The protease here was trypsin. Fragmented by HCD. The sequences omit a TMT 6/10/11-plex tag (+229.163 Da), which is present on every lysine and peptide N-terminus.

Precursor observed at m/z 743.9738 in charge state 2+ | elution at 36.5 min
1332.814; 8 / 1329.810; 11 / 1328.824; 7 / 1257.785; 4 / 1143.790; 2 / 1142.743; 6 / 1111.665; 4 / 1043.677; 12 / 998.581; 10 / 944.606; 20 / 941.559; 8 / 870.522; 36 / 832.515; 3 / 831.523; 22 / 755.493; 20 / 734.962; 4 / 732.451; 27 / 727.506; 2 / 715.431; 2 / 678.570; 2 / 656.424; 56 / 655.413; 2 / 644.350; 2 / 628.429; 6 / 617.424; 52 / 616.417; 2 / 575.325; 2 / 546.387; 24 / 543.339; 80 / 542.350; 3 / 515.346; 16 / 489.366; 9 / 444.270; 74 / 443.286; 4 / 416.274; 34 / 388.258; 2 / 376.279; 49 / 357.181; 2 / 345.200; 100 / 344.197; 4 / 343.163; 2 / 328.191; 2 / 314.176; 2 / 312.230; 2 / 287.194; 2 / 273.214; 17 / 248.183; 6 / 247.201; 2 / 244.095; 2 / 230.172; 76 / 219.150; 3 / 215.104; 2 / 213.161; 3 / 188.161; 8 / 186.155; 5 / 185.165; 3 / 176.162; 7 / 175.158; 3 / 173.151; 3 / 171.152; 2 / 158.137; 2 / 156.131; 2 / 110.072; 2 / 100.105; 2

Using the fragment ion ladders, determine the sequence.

At charge 2+, a precursor m/z of 743.9738 gives a neutral mass of 1485.933 Da.

The y-ion series, read from the C-terminus, with a start of 19.018 (water plus a proton):
y1 376.279: +357.261 = K(+229.16)
y2 489.366: +113.087 = L/I
y3 546.387: +57.021 = G
y4 617.424: +71.037 = A
y5 732.451: +115.027 = D
y6 831.523: +99.072 = V
y7 944.606: +113.083 = L/I
y8 1043.677: +99.071 = V
y9 1142.743: +99.066 = V
From the final y ion to the full peptide (MH+): 344.20 = D with the terminal +229.16

b series | from N-terminus | start H+ (1.007):
b1 345.200: +344.193 = D with the terminal +229.16
b2 444.270: +99.070 = V
b3 543.339: +99.069 = V
b4 656.424: +113.085 = L/I
b5 755.493: +99.069 = V
b6 870.522: +115.029 = D
b7 941.559: +71.037 = A
b8 998.581: +57.022 = G
b9 1111.665: +113.084 = L/I
Last b -> MH+ - H2O (whole peptide): 357.26 = K(+229.16)

The peptide comes out as DVVLVDAGLK, calculated mass 1485.917 Da. These steps cannot tell L from I.

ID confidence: 99%
Fragment annotation: 376.279 is y1, 489.366 is y2, 546.387 is y3, 617.424 is y4, 732.451 is y5, 831.523 is y6, 944.606 is y7, 1043.677 is y8, 1142.743 is y9, 345.200 is b1, 444.270 is b2, 543.339 is b3, 656.424 is b4, 755.493 is b5, 870.522 is b6, 941.559 is b7, 998.581 is b8, 1111.665 is b9, 715.431 is y5-NH3, 416.274 is a2, 515.346 is a3, 628.429 is a4, 734.962 is parent-H2O 2+, 185.165 is int(VL-CO), 213.161 is int(VL), 215.104 is int(VD), 244.095 is int(DAG), 312.230 is int(VVL), 328.191 is int(LVD), 343.163 is int(VDAG), 357.181 is int(DAGL), 230.172 is whole tag